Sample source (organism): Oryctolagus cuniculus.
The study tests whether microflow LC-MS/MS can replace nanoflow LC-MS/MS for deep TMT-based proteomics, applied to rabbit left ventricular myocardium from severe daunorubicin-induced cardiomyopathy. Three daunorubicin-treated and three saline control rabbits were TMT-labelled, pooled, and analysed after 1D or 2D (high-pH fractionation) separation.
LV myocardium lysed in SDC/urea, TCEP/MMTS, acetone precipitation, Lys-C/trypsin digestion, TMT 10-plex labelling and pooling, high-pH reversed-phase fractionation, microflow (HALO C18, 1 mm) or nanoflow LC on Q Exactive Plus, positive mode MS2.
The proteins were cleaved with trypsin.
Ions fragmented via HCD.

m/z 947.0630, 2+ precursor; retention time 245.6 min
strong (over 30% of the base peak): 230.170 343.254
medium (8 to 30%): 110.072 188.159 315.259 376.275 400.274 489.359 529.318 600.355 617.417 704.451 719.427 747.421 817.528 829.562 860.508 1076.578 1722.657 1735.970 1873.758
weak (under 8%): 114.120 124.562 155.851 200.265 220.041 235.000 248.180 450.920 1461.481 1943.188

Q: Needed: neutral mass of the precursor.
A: Neutral mass = 2 × (m/z − 1.00728) = 1892.111 Da.

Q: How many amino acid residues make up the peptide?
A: The peptide has 13 residues.

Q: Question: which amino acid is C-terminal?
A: K (lysine).

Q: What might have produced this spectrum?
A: [TMT6plex]-IGEAFLTDLSQLK[TMT6plex] (prob. 99%)

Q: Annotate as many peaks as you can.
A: y1 (376.275), y2 (489.359), y3 (617.417), y4 (704.451), y5 (817.528), b1 (343.254), b2 (400.274), b3 (529.318), b4 (600.355), b5 (747.421), b6 (860.508), b8 (1076.578), a1 (315.259), a5 (719.427), whole tag (230.170)

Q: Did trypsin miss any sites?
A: Count: 0.

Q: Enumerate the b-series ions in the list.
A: b1, b2, b3, b4, b5, b6 and b8.

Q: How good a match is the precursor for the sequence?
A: Compared with the calculated m/z (947.0585), the error amounts to +4.7 ppm.

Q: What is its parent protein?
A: Alpha-1,4 glucan phosphorylase (PYGB, G1SIB9), residues 496 to 508.